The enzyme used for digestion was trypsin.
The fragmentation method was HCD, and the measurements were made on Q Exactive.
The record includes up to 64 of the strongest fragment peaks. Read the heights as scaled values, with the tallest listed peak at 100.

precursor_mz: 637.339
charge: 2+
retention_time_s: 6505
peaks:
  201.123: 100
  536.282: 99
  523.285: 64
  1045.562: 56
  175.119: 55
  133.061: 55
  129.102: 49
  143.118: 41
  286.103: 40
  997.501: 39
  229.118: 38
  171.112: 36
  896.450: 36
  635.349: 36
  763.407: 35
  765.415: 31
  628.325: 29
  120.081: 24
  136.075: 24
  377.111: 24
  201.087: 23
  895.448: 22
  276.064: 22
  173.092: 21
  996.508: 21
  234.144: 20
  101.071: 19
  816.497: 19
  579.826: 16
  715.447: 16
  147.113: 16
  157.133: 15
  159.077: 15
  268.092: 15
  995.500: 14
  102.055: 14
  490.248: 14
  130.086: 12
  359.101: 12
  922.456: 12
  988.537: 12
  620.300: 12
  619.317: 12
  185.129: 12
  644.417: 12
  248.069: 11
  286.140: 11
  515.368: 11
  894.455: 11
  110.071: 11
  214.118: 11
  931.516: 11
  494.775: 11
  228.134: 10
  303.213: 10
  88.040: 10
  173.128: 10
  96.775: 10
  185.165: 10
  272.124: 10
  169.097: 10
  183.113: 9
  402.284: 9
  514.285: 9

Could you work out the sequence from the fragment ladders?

For precursor m/z 637.339 and charge 2+: neutral mass 1272.663 Da.

We read the y series from the C-terminus, starting from water plus a proton (19.018):
y1 175.119: +156.101 = R
y2 303.213: +128.094 = K
y3 402.284: +99.071 = V
y4 515.368: +113.084 = L/I
y6 715.447: +200.079 = a mass that would fit A + E, or C + P
y7 816.497: +101.050 = T
y8 931.516: +115.019 = D
y9 988.537: +57.021 = G
y10 1045.562: +57.025 = G
Delta (MH+ - last y): 228.11 = a mass that would fit D + L/I, or E + V, or M + P

In the b series, reading runs from the N-terminus and begins at a proton (1.007):
b2 229.118: +228.111 = a mass that would fit D + L/I, or E + V, or M + P
b3 286.140: +57.022 = G

What the steps support is {228.111}GGDT{200.079}LVKR; they leave the rest open. Any L could be I.

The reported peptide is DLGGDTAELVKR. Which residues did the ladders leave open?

228.111 Da is DL, whose residues add up to 228.111.
200.079 Da is AE, whose residues add up to 200.080.
Peptide mass: 1272.667 Da (calculated).

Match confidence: near certain
Assignments: 88.040 -> a1; 102.055 -> immonium E; 175.119 -> y1; 201.123 -> a2; 228.134 -> int. LGG; 229.118 -> b2; 286.140 -> b3; 303.213 -> y2; 402.284 -> y3; 494.775 -> y9++; 514.285 -> y10-H2O++; 515.368 -> y4; 523.285 -> y10++; 579.826 -> y11++; 715.447 -> y6; 816.497 -> y7; 931.516 -> y8; 988.537 -> y9; 1045.562 -> y10